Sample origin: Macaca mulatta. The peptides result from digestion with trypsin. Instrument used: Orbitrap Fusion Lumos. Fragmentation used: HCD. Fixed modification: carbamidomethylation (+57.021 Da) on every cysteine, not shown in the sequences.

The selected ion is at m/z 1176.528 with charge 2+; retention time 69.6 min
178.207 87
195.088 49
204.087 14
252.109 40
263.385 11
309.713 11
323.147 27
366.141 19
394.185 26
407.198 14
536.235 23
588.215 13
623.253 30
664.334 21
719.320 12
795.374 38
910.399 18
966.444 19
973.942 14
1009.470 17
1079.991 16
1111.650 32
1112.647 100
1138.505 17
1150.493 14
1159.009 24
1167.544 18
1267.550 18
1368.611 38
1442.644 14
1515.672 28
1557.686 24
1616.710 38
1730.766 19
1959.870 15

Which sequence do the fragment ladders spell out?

The precursor at m/z 1176.528, charge 2+, has a neutral mass of 2351.041 Da.

y ladder, read from the C-terminal end, beginning with water plus a proton (19.018):
y? 407.198: +388.180 = a gap (residues unknown)
y? 536.235: +129.037 = E
y? 664.334: +128.099 = K
y? 795.374: +131.040 = M
y? 910.399: +115.025 = D
y? 1009.470: +99.071 = V
y? 1138.505: +129.035 = E
y? 1267.550: +129.045 = E
y? 1368.611: +101.061 = T
y? 1515.672: +147.061 = F
y? 1616.710: +101.038 = T
Subtract the last y ion from the whole peptide (MH+): 735.34 = a gap (residues unknown)

Start at 1.007 (a proton) and follow the b series from the N-terminus:
b2 195.088: +194.081 = a gap consistent with G + H
b3 252.109: +57.021 = G
b4 323.147: +71.038 = A
b5 394.185: +71.038 = A
b7 623.253: +229.068 = a gap consistent with D + N
b? 1442.644: +819.391 = a gap (residues unknown)
b? 1557.686: +115.042 = D

Between the cleavages of b 623.253 and y 1616.710, by the precursor mass: 113.09 = L/I

Putting the steps together: [194.081]GAA[229.068]LTFTEEVDMKE[388.180]. This is not a full sequence. L = Leu or Ile.

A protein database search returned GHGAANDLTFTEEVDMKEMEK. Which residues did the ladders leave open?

- GH: calculated 194.080, observed 194.081
- ND: calculated 229.070, observed 229.068
- MEK: calculated 388.178, observed 388.180
The peptide's calculated mass is 2351.041 Da.

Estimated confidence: 99%
Peaks accounted for: b2+ 195.088; b3+ 252.109; b4+ 323.147; b5+ 394.185; y3+ 407.198; y4+ 536.235; b7+ 623.253; y5+ 664.334; b8-NH3+ 719.320; y6+ 795.374; y7+ 910.399; b10-H2O+ 966.444; y8+ 1009.470; y9+ 1138.505; y10+ 1267.550; y11+ 1368.611; b14+ 1442.644; y12+ 1515.672; b15+ 1557.686; y13+ 1616.710